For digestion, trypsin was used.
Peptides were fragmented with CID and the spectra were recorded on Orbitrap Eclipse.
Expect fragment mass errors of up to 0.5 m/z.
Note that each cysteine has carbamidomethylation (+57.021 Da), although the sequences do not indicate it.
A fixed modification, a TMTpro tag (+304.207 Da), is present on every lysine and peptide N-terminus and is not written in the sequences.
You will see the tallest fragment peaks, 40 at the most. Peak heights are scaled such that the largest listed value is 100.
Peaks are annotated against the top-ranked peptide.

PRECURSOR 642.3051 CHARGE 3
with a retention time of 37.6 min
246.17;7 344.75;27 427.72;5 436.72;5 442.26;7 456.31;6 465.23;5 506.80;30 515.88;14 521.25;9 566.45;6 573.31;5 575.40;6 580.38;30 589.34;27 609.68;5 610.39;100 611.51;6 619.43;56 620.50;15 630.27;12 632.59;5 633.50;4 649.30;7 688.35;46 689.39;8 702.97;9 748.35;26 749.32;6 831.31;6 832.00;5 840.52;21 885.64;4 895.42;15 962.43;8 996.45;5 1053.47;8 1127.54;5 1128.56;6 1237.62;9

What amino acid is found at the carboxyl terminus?
R (arginine).

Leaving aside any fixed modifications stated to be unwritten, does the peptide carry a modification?
Modifications to report: none.

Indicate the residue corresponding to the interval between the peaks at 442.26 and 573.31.
The observed gap, 131.05, agrees with the residue mass of methionine (M), 131.04.

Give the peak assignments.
[(246.17, "y2"), (344.75, "b3 2+"), (436.72, "b5 2+"), (442.26, "b1"), (465.23, "b6 2+"), (506.80, "b7-H2O 2+"), (515.88, "b7 2+"), (521.25, "y4"), (573.31, "b2"), (580.38, "b8-H2O 2+"), (589.34, "b8 2+"), (610.39, "y11-H2O 2+"), (619.43, "y11 2+"), (630.27, "b9-H2O 2+ or b9-NH3 2+"), (649.30, "y5"), (688.35, "b3"), (689.39, "b3 13C"), (702.97, "b10 2+"), (748.35, "y6"), (749.32, "y6 13C"), (840.52, "b12 2+"), (895.42, "y7"), (996.45, "y8"), (1053.47, "y9"), (1237.62, "y11")]

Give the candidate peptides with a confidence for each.
HMDPSGTFVQCDAR
Confidence in the match: confident, 99%
Alternative assignments: -

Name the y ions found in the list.
y2, y4, y5, y6, y7, y8, y9 and y11.